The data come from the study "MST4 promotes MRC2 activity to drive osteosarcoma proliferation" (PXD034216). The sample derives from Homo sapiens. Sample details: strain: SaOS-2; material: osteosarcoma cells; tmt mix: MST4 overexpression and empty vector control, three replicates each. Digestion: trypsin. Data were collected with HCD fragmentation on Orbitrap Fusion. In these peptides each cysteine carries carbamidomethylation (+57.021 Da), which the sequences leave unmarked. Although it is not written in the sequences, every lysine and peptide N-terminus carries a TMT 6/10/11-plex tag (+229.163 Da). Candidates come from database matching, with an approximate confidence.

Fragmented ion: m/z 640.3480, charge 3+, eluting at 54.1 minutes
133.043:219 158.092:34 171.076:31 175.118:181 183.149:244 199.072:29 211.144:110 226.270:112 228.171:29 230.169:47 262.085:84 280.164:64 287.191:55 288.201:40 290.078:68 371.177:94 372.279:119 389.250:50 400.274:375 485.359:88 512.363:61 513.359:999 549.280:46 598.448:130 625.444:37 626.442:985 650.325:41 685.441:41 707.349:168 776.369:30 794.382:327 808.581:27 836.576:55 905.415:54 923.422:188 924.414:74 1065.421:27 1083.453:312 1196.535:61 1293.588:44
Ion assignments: 175.118 -> y1+; 288.201 -> y2+; 389.250 -> y3+; 549.280 -> y4+; 650.325 -> y5+; 707.349 -> y6+; 794.382 -> y7+; 923.422 -> y8+; 1083.453 -> y9+; 1196.535 -> y10+; 1293.588 -> y11+; 287.191 -> b1+; 400.274 -> b2+; 513.359 -> b3+; 626.442 -> b4+; 836.576 -> b6+; 158.092 -> y1-NH3+; 776.369 -> y7-H2O+; 905.415 -> y8-H2O+; 372.279 -> a2+; 485.359 -> a3+; 598.448 -> a4+; 808.581 -> a6+; 183.149 -> internal IP-CO; 211.144 -> internal IP; 262.085 -> internal TC; 290.078 -> internal CE; 133.043 -> Imm-C(cam); 230.169 -> whole tag
Plausible peptides:
* GILIPLCESGTCTLR: almost certain, 99%
Elemental formula: C79[13C]4H144N21[15N]O25S2 | Precursor mass error: +0.1 ppm | Intensity explained: 90% | From protein: Bystin (BYSL, Q13895) | Taxon: Homo sapiens | Order not fixed by the main ion series: none